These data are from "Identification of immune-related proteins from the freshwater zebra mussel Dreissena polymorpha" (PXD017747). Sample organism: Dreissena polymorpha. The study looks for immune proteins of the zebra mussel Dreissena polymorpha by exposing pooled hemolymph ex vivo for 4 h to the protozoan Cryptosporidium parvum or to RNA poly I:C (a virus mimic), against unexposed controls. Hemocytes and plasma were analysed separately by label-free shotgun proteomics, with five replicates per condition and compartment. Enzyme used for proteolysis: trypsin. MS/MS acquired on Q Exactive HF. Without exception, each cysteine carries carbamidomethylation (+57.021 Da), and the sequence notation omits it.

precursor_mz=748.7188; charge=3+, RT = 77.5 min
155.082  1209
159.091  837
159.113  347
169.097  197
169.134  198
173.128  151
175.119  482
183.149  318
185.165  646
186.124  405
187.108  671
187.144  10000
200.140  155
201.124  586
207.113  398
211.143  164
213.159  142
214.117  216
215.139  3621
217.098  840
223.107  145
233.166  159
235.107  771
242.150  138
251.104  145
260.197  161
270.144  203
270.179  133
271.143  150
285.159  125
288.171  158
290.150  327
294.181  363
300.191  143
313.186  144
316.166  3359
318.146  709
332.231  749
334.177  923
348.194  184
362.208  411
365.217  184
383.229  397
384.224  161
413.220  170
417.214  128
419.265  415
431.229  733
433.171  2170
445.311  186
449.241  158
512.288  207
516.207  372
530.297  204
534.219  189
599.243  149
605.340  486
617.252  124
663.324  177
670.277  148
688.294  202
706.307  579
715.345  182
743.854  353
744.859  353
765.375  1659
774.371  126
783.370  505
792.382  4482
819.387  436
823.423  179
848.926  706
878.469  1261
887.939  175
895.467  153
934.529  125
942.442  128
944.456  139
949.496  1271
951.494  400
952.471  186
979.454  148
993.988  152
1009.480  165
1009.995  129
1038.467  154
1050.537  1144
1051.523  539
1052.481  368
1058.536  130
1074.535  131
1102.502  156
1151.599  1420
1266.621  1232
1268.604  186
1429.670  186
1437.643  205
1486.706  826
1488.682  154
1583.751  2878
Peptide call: TLFSVIPGYDTTAICCLGKK
Estimated confidence: firm
Runners-up: -
Formula: C100H162N24O30S2; Precursor error: +0.7 ppm; Share of listed intensity explained: 78%; Backbone bonds with an ion: 16 of 19; Protein's organism: Dreissena polymorpha; Precursor neutral mass: 2243.135 Da; Residues the ladder does not order: T1-L2, G18-K20
Assignments:
- int(PG), 155.082
- int(SV-CO), 159.113
- int(SV-H2O), 169.097
- int(IP-CO), 183.149
- int(VI-CO), 185.165
- int(GK), 186.124
- int(SV), 187.108
- a2+, 187.144
- int(FS-CO), 207.113
- int(IP), 211.143
- int(VI), 213.159
- b2+, 215.139
- int(FS-H2O), 217.098
- int(FS), 235.107
- int(SVI), 300.191
- int(FSV-H2O), 316.166
- int(PGY), 318.146
- y3+, 332.231
- int(FSV), 334.177
- int(LFS), 348.194
- b3+, 362.208
- b4-H2O+, 431.229
- int(PGYD), 433.171
- y4+, 445.311
- b4+, 449.241
- b5-H2O+, 530.297
- int(PGYDT), 534.219
- y5+, 605.340
- y12++, 715.345
- y13++, 743.854
- y6+, 765.375
- y14-H2O++, 783.370
- y14++, 792.382
- y15++, 848.926
- y7+, 878.469
- y8+, 949.496
- y9+, 1050.537
- y10+, 1151.599
- y11+, 1266.621
- y12+, 1429.670
- y13+, 1486.706
- y14+, 1583.751